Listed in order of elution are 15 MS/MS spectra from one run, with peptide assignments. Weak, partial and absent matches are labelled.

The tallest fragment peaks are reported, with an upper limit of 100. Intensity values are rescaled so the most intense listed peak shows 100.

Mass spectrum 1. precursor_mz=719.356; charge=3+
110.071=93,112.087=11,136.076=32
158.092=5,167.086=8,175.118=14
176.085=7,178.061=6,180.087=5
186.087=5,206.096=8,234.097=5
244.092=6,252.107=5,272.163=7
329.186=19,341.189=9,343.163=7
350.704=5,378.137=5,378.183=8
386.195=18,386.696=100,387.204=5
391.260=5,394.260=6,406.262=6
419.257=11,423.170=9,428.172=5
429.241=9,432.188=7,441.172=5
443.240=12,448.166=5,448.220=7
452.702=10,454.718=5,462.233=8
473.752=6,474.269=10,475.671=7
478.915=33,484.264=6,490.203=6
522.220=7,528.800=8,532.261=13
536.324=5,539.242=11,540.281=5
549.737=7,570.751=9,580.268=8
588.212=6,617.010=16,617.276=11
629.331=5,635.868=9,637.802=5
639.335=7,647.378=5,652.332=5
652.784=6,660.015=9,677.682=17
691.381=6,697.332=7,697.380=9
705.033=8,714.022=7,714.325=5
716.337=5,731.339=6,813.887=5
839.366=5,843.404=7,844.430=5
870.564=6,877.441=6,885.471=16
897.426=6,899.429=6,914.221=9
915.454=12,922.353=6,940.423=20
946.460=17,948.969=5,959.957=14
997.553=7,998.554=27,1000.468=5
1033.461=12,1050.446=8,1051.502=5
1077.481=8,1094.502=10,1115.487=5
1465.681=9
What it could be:
1. [TMTpro]-THNDIIHN[Deamidated]ENM[Oxidation]RQGR (0.40)
2. [TMTpro]-THNDIIHNEN[Deamidated]M[Oxidation]RQGR (0.25)
3. [TMTpro]-THNDIIHNENM[Oxidation]RQ[Deamidated]GR (0.20)
Protein: Ezrin (EZR, P15311)
Fragment matches, taking the likeliest candidate: 175.118 is y1 | 406.262 is b1 | 272.163 is b2++ | 329.186 is b3++ | 386.696 is b4++ | 885.471 is b5 | 443.240 is b5++ | 998.554 is b6 | 158.092 is y1-NH3 | 1094.502 is y9-CH4SO | 570.751 is y9-H2O++ | 378.183 is b4-NH3++ | 110.071 is H immonium | 112.087 is R-NH3 immonium

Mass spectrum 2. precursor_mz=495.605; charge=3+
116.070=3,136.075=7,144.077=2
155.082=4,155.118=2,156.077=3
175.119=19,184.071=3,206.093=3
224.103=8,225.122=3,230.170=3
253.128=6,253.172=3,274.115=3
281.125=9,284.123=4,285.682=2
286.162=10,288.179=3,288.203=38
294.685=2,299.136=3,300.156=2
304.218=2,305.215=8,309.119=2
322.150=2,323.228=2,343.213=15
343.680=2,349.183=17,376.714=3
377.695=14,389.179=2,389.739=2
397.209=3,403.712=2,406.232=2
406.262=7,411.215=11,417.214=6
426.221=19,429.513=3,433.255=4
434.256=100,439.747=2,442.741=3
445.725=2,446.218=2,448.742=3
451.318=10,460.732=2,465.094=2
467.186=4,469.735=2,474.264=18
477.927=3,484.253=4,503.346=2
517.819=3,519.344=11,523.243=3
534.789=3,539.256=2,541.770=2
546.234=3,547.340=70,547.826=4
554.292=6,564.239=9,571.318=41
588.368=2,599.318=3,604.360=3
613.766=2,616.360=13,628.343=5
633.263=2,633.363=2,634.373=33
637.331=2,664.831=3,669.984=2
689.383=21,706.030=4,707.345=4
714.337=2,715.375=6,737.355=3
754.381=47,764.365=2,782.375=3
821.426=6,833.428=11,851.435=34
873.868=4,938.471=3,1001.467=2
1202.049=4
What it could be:
1. [TMTpro]-EISPGS[Dehydrated]GPGEIR (0.70)
Fragment matches: 175.119 is y1 | 288.203 is y2 | 474.264 is y4 | 571.318 is y5 | 286.162 is y5++ | 628.343 is y6 | 349.183 is y7++ | 754.381 is y8 | 377.695 is y8++ | 851.435 is y9 | 426.221 is y9++ | 938.471 is y10 | 469.735 is y10++ | 434.256 is b1 | 547.340 is b2 | 634.373 is b3 | 554.292 is y5-NH3 | 737.355 is y8-NH3 | 833.428 is y9-H2O | 417.214 is y9-H2O++ | 460.732 is y10-H2O++ | 616.360 is b3-H2O | 406.262 is a1 | 519.344 is a2 | 155.082 is internal PG | 184.071 is internal GS[Dehydrated]G | 206.093 is internal PGS[Dehydrated]-H2O | 224.103 is internal PGS[Dehydrated] | 281.125 is internal PGS[Dehydrated]G | 284.123 is internal PGE | 300.156 is internal GEI | 397.209 is internal PGEI | 305.215 is intact tag

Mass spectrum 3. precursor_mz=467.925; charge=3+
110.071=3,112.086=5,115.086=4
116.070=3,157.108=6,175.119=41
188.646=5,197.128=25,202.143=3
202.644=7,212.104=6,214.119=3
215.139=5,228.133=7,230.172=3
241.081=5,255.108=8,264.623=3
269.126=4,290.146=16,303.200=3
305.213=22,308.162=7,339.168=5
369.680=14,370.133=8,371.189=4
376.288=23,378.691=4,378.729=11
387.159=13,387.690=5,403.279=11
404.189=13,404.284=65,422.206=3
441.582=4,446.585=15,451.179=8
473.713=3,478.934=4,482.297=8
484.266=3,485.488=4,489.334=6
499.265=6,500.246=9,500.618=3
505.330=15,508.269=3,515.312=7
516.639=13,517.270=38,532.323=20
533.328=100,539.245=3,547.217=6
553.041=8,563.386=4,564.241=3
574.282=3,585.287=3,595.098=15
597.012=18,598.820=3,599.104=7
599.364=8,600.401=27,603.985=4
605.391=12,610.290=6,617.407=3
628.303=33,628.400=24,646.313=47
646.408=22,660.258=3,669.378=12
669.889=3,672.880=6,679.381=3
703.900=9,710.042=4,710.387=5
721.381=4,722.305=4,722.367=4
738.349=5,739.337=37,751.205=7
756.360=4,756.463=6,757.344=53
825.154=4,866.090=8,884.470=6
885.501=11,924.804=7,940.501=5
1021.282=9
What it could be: not identified

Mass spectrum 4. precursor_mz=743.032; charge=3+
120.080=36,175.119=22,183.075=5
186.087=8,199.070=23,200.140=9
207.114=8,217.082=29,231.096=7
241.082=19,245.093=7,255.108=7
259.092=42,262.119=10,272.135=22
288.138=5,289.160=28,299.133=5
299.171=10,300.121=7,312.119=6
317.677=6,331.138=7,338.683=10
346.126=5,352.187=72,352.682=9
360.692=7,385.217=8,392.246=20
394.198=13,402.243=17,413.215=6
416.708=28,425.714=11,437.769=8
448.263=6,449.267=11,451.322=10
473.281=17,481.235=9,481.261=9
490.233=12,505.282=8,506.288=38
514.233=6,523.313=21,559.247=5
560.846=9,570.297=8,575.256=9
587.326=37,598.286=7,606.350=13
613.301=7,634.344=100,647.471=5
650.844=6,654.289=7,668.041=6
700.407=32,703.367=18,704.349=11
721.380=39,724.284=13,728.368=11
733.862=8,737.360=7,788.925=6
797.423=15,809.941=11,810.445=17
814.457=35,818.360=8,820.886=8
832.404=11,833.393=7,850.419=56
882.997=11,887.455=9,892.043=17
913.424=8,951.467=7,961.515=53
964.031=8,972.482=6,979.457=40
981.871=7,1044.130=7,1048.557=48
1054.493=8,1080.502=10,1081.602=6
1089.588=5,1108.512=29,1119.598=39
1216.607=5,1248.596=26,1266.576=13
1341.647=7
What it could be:
1. [TMTpro]-SGGQSEEEASFNLNAINR (0.99)
Mods: a TMTpro tag on the N-terminus
Formula: C86[13C]7H148N26[15N]2O35
Calculated mass: 2226.0837 Da
Protein: Fructose-bisphosphate aldolase C (ALDOC, P09972)
Cleavage: one end was not made by the enzyme
Fragment matches: 175.119 is y1 | 289.160 is y2 | 402.243 is y3 | 473.281 is y4 | 587.326 is y5 | 700.407 is y6 | 814.457 is y7 | 961.515 is y8 | 481.261 is y8++ | 1048.557 is y9 | 1119.598 is y10 | 392.246 is b1 | 449.267 is b2 | 506.288 is b3 | 634.344 is b4 | 721.380 is b5 | 850.419 is b6 | 979.457 is b7 | 1108.512 is b8 | 1266.576 is b10 | 272.135 is y2-NH3 | 385.217 is y3-NH3 | 570.297 is y5-NH3 | 797.423 is y7-NH3 | 703.367 is b5-H2O | 704.349 is b5-NH3 | 832.404 is b6-H2O | 833.393 is b6-NH3 | 606.350 is a4 | 951.467 is a7 | 737.360 is parent-NH3+++ | 186.087 is internal GQ | 199.070 is internal SE-H2O | 217.082 is internal SE | 231.096 is internal EE-CO | 241.082 is internal EE-H2O | 259.092 is internal EE | 262.119 is internal FN | 299.171 is internal LNA | 346.126 is internal SEE | 413.215 is internal NLNA | 120.080 is F immonium

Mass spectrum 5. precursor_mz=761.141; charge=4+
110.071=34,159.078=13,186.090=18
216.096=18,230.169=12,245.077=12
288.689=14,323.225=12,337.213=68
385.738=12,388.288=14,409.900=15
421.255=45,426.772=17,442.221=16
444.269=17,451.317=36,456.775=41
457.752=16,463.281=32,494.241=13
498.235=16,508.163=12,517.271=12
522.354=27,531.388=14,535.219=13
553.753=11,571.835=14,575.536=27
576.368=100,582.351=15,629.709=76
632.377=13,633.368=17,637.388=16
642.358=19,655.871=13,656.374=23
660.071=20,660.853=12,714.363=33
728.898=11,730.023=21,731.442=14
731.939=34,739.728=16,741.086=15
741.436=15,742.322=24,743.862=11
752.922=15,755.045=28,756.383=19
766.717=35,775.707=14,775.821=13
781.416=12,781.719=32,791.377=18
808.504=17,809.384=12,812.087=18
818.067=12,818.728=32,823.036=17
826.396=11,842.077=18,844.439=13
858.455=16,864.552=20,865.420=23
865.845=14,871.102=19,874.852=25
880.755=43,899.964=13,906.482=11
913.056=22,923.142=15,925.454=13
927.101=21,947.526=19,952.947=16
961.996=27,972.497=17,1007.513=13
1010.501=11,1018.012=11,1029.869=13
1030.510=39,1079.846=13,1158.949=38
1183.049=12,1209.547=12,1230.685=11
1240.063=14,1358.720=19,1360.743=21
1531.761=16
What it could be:
1. [TMTpro]-GTLPPAALESSDSANTTIEDEDAK[TMTpro] selected as M+1 (0.90)
Mods: a TMTpro tag on the N-terminus and a TMTpro tag on K24
Formula: C116[13C]14H212N28[15N]4O50
Calculated mass: 3039.5381 Da
Protein: Isoform 2 of Calcium/calmodulin-dependent protein kinase type II subunit beta (CAMK2B, Q13554-3)
Fragment matches: 451.317 is y1 | 522.354 is y2 | 637.388 is y3 | 1010.501 is y6 | 463.281 is b2 | 576.368 is b3 | 756.383 is parent-H2O++++

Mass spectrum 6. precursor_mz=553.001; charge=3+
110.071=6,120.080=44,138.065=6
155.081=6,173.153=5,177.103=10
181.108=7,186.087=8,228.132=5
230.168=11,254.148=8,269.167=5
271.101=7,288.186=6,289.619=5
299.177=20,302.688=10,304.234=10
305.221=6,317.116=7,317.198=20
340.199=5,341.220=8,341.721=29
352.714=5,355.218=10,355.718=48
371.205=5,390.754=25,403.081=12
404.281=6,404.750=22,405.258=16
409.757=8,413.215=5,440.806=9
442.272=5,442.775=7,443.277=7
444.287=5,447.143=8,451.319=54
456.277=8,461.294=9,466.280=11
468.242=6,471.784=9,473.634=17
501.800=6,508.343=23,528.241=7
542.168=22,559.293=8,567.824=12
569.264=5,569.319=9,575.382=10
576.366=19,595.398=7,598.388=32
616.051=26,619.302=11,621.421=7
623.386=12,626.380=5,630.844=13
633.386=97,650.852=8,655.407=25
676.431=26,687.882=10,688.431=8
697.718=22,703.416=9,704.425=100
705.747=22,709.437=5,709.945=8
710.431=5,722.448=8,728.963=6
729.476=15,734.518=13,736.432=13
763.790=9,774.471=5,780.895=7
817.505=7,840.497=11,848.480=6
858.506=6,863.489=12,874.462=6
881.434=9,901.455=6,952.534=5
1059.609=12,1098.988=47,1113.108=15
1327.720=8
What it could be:
1. [TMTpro]-SLAGALNAGFK[TMTpro] (0.99)
Mods: a TMTpro tag on the N-terminus and a TMTpro tag on K11
Formula: C63[13C]14H127N15[15N]4O20
Calculated mass: 1655.9856 Da
Protein: Glial fibrillary acidic protein (GFAP, P14136)
Cleavage: one end was not made by the enzyme
Fragment matches: 451.319 is y1 | 598.388 is y2 | 655.407 is y3 | 576.366 is b3 | 633.386 is b4 | 704.425 is b5 | 817.505 is b6 | 1059.609 is b9 | 676.431 is a5 | 120.080 is F immonium

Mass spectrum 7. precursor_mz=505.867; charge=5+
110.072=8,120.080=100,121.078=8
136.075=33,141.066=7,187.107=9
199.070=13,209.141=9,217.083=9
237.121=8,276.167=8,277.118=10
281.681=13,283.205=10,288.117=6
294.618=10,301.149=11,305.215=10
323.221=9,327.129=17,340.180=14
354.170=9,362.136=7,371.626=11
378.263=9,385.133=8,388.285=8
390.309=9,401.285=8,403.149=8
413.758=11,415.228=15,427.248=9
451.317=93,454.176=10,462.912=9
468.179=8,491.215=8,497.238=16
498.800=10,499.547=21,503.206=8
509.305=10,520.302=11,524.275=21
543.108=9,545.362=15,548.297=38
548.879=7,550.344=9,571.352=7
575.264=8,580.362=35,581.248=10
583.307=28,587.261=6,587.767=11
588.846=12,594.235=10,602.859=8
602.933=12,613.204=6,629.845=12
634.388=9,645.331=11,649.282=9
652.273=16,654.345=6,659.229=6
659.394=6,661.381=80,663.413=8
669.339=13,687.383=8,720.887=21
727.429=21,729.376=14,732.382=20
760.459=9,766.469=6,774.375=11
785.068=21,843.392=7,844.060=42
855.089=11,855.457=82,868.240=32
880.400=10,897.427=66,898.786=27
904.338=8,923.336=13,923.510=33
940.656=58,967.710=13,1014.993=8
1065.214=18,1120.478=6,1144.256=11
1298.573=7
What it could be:
1. [TMTpro]-GGELVYTDSEARDVFEK[TMTpro] selected as M+2 (0.90)
Mods: a TMTpro tag on the N-terminus and a TMTpro tag on K17
Formula: C99[13C]14H177N23[15N]4O37
Calculated mass: 2522.3150 Da
Protein: Plectin (PLEC, Q15149)
Fragment matches: 451.317 is y1 | 580.362 is y2 | 727.429 is y3 | 413.758 is y4++ | 548.297 is b3 | 661.381 is b4 | 760.459 is b5 | 923.510 is b6 | 281.681 is y2-H2O++ | 520.302 is a3 | 288.117 is internal SEA | 491.215 is internal DVFE | 120.080 is F immonium | 136.075 is Y immonium | 305.215 is intact tag

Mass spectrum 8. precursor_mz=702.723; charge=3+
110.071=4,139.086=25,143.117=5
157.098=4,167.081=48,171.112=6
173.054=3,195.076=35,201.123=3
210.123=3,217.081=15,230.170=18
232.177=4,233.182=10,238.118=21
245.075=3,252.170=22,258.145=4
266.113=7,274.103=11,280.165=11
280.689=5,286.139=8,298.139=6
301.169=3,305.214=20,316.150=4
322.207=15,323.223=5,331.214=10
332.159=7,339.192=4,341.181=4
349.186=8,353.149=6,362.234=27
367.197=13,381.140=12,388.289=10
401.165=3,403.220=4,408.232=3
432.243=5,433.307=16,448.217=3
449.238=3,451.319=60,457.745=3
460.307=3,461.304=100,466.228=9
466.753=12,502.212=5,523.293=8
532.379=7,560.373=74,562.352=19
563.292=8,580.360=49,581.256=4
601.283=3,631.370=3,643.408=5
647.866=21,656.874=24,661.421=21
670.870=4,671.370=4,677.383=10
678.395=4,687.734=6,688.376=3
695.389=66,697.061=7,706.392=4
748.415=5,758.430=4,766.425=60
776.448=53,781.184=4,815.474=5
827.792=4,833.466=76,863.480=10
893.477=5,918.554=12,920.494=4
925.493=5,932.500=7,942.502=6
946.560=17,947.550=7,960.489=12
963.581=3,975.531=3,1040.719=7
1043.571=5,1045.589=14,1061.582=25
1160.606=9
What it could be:
1. [TMTpro]-GVVTN[Ammonia-loss]GLDLSPADEK[TMTpro] (0.75)
Fragment matches: 451.319 is y1 | 580.360 is y2 | 695.389 is y3 | 766.425 is y4 | 863.480 is y5 | 432.243 is y5++ | 362.234 is b1 | 461.304 is b2 | 560.373 is b3 | 661.421 is b4 | 758.430 is b5 | 1043.571 is b8 | 562.352 is y2-H2O | 677.383 is y3-H2O | 339.192 is y3-H2O++ | 748.415 is y4-H2O | 932.500 is y6-H2O | 466.753 is y6-H2O++ | 1045.589 is y7-H2O | 523.293 is y7-H2O++ | 1160.606 is y8-H2O | 643.408 is b4-H2O | 433.307 is a2 | 532.379 is a3 | 143.117 is internal GL-CO | 171.112 is internal GL | 201.123 is internal VT | 217.081 is internal DE-CO | 245.075 is internal DE | 286.139 is internal GLD | 298.139 is internal VTN[Ammonia-loss] | 316.150 is internal DLS | 305.214 is intact tag

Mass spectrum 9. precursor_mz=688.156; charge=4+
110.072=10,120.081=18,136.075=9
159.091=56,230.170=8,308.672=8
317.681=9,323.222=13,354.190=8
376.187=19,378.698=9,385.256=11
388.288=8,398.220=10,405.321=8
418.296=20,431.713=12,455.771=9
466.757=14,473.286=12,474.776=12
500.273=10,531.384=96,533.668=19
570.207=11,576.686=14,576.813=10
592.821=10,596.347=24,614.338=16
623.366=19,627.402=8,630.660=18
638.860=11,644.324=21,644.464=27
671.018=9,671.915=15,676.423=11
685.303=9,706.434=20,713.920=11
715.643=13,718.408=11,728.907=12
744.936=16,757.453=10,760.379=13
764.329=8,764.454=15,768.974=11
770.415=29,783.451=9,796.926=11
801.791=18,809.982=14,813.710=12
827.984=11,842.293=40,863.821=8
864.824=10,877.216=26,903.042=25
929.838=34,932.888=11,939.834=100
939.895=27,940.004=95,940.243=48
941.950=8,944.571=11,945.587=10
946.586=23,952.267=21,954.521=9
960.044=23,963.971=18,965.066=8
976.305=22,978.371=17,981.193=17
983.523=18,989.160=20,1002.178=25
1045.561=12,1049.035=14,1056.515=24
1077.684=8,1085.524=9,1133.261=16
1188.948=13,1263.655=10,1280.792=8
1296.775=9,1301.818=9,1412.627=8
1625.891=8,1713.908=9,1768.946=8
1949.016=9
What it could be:
1. [TMTpro]-LIIWDSYTTNK[TMTpro]VHAIPLR selected as M+1 (0.75)
Fragment matches: 385.256 is y3 | 706.434 is y6 | 676.423 is y9++ | 960.044 is y14++ | 418.296 is b1 | 531.384 is b2 | 644.464 is b3 | 945.587 is b5 | 768.974 is y11-NH3++ | 110.072 is H immonium | 136.075 is Y immonium | 159.091 is W immonium | 946.586 is b5 isotope

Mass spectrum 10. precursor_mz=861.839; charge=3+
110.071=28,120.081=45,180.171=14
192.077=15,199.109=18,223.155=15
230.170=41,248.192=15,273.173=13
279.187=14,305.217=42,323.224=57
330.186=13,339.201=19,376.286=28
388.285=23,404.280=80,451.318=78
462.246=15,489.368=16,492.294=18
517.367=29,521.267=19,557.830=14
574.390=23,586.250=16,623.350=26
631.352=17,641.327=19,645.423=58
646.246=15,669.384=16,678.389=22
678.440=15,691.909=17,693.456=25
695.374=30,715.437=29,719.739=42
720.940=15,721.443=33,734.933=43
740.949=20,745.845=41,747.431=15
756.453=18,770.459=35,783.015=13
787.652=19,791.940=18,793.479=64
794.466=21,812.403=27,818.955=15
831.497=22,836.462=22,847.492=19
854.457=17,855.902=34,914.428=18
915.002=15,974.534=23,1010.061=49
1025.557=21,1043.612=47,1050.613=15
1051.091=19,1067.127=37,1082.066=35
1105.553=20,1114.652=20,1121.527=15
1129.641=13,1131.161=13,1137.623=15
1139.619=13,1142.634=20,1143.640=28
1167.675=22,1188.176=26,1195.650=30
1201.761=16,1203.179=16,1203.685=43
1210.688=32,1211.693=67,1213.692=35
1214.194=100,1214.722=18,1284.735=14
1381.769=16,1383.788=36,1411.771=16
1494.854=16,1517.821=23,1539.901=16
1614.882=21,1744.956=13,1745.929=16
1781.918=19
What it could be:
1. [TMTpro]-IINEPTAAAIAYGLDRTGK[TMTpro] selected as M+1 (0.30)
Fragment matches: 451.318 is y1 | 1050.613 is y7 | 1213.692 is y8 | 1284.735 is y9 | 734.933 is y11++ | 1539.901 is y12 | 770.459 is y12++ | 645.423 is b3 | 1043.612 is b7 | 1114.652 is b8 | 847.492 is y14-H2O++ | 756.453 is b4-H2O | 1167.675 is b9-H2O | 305.217 is intact tag

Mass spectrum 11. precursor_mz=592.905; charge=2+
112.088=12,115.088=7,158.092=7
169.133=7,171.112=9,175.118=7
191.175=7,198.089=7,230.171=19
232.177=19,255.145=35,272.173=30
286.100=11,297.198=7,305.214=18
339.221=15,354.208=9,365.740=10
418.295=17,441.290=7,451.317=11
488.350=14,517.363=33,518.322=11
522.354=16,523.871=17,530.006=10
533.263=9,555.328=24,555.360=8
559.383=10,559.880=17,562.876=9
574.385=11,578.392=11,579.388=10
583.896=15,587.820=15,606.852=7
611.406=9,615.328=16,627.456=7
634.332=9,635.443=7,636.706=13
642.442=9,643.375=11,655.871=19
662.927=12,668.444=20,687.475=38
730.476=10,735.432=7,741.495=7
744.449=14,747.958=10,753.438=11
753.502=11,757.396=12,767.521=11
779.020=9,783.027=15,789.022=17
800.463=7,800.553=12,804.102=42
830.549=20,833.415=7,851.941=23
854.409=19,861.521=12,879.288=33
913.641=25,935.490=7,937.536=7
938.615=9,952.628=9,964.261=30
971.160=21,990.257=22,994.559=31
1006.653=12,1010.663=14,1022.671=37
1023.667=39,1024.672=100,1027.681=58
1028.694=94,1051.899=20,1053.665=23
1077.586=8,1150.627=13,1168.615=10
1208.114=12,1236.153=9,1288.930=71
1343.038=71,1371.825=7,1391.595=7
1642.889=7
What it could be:
1. [TMTpro]-IVLGLLPR (0.90)
Mods: a TMTpro tag on the N-terminus
Formula: C50[13C]7H102N12[15N]2O12
Calculated mass: 1183.7977 Da
Protein: Platelet-activating factor acetylhydrolase IB subunit alpha2 (PAFAH1B2, P68402)
Cleavage: one end was not made by the enzyme
Fragment matches: 175.118 is y1 | 272.173 is y2 | 555.360 is y5 | 668.444 is y6 | 767.521 is y7 | 418.295 is b1 | 517.363 is b2 | 687.475 is b4 | 800.553 is b5 | 913.641 is b6 | 158.092 is y1-NH3 | 255.145 is y2-NH3 | 583.896 is parent-H2O++ | 305.214 is intact tag

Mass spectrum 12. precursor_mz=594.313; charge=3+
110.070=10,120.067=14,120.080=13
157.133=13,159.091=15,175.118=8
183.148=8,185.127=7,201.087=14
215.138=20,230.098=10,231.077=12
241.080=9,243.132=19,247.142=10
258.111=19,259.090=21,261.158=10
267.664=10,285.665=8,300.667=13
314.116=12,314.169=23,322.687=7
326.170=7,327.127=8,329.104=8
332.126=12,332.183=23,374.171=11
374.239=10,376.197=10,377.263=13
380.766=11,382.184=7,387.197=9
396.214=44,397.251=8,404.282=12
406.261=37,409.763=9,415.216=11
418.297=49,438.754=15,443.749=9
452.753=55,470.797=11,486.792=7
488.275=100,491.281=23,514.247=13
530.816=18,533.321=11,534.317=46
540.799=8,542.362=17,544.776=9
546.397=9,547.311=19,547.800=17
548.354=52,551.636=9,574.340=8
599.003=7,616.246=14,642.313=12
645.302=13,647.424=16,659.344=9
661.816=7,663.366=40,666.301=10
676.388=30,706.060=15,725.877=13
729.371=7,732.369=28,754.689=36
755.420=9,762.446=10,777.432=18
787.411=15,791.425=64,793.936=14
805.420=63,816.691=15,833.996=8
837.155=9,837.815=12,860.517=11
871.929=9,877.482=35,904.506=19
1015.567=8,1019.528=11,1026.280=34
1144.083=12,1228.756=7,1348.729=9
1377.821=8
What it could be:
1. [TMTpro]-TQEQLALEMAELT (0.99)
Mods: a TMTpro tag on the N-terminus
Formula: C70[13C]7H130N16[15N]2O27S
Calculated mass: 1779.9249 Da
Protein: Moesin (MSN, P26038)
Cleavage: one end was not made by the enzyme
Fragment matches: 120.067 is y1 | 406.261 is b1 | 534.317 is b2 | 663.366 is b3 | 791.425 is b4 | 904.506 is b5 | 1348.729 is b9 | 215.138 is y2-H2O | 415.216 is y4-H2O

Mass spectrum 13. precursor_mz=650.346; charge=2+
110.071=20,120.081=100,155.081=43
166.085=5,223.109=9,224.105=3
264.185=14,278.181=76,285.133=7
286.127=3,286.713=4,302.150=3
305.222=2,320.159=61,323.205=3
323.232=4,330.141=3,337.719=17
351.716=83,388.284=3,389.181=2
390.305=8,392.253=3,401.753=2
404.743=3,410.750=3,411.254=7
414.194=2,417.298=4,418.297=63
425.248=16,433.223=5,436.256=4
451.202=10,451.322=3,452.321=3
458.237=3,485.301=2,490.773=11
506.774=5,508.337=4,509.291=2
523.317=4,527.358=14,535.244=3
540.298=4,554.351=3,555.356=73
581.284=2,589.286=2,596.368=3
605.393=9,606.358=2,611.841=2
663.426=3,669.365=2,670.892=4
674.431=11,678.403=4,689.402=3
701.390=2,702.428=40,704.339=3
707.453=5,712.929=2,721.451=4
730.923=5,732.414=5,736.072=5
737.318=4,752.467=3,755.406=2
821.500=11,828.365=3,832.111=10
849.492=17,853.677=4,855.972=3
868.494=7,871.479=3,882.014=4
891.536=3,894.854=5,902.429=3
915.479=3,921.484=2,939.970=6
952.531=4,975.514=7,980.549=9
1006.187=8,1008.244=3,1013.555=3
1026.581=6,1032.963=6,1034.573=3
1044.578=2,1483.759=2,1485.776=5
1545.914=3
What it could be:
1. [TMTpro]-LHFFMPGF (0.99)
Mods: a TMTpro tag on the N-terminus
Formula: C59[13C]7H91N11[15N]2O12S
Calculated mass: 1298.6806 Da
Cleavage: one end was not made by the enzyme
Fragment matches: 166.085 is y1 | 223.109 is y2 | 320.159 is y3 | 451.202 is y4 | 418.297 is b1 | 555.356 is b2 | 702.428 is b3 | 849.492 is b4 | 425.248 is b4++ | 980.549 is b5 | 490.773 is b5++ | 302.150 is y3-H2O | 390.305 is a1 | 527.358 is a2 | 674.431 is a3 | 821.500 is a4 | 952.531 is a5 | 155.081 is internal PG | 285.133 is internal HF | 110.071 is H immonium | 120.081 is F immonium

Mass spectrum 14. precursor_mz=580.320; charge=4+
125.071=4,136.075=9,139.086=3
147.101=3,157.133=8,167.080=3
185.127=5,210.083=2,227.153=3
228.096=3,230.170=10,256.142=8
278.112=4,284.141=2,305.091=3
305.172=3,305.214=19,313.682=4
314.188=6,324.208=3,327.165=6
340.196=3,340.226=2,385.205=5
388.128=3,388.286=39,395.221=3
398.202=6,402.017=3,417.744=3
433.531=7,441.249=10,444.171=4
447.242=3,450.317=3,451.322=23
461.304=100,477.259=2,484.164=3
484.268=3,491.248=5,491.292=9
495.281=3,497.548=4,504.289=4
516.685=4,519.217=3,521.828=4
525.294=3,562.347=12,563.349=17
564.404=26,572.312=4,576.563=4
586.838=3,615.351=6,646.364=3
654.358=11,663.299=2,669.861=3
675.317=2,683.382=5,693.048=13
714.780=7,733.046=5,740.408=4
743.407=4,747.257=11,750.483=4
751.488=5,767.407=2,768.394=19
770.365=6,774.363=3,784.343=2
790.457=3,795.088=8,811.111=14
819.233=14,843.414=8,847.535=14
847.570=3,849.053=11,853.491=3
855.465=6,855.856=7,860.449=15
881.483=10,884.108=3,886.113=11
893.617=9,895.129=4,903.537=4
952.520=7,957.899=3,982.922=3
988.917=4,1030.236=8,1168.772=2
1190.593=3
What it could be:
1. [TMTpro]-WYNLAIGSTC[Carbamidomethyl]PWLK[TMTpro] selected as M+1 (0.99)
Mods: a TMTpro tag on the N-terminus, carbamidomethylation on C10 and a TMTpro tag on K14
Formula: C97[13C]14H167N21[15N]4O26S
Calculated mass: 2316.2586 Da
Protein: Protein AMBP (AMBP, P02760)
Fragment matches: 451.322 is y1 | 564.404 is y2 | 750.483 is y3 | 847.535 is y4 | 504.289 is y5++ | 683.382 is y9++ | 491.292 is b1 | 654.358 is b2 | 768.394 is b3 | 881.483 is b4 | 952.520 is b5 | 740.408 is a3 | 853.491 is a4 | 136.075 is Y immonium | 305.214 is intact tag | 751.488 is y3 isotope

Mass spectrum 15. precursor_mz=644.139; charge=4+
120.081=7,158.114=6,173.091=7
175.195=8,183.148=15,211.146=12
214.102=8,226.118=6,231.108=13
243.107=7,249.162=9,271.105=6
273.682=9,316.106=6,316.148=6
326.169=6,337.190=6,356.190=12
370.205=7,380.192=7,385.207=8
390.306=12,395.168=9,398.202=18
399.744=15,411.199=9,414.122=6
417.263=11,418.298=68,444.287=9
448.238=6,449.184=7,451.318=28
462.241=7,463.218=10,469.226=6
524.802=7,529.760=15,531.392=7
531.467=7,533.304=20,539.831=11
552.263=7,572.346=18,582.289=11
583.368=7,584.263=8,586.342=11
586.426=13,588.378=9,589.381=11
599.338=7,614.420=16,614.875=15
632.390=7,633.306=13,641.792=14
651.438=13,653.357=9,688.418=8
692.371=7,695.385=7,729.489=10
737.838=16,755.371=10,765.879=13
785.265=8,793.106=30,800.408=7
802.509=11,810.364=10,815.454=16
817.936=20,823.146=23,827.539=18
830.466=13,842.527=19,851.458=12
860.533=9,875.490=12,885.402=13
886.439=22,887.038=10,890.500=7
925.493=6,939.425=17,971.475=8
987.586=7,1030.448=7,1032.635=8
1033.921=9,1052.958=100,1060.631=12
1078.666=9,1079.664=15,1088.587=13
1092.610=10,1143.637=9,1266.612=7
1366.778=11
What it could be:
1. [TMTpro]-LPVIDPISGNALYILTHK[TMTpro] selected as M+1 (0.85)
Mods: a TMTpro tag on the N-terminus and a TMTpro tag on K18
Formula: C108[13C]14H200N24[15N]4O31
Calculated mass: 2571.5285 Da
Protein: 5'-AMP-activated protein kinase subunit gamma-2 (PRKAG2, Q9UGJ0)
Fragment matches: 451.318 is y1 | 588.378 is y2 | 802.509 is y4 | 1078.666 is y6 | 539.831 is y6++ | 418.298 is b1 | 614.420 is b3 | 842.527 is b5 | 390.306 is a1 | 586.426 is a3 | 589.381 is y2 isotope | 1079.664 is y6 isotope

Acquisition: Organism: Homo sapiens. The sample: run type: fraction series; material: spinal cord tissue; extract: high-pH reversed-phase peptide fraction; fraction: 49. Proteolysis: trypsin. Peptides were fragmented with HCD and the spectra were recorded on Orbitrap Astral.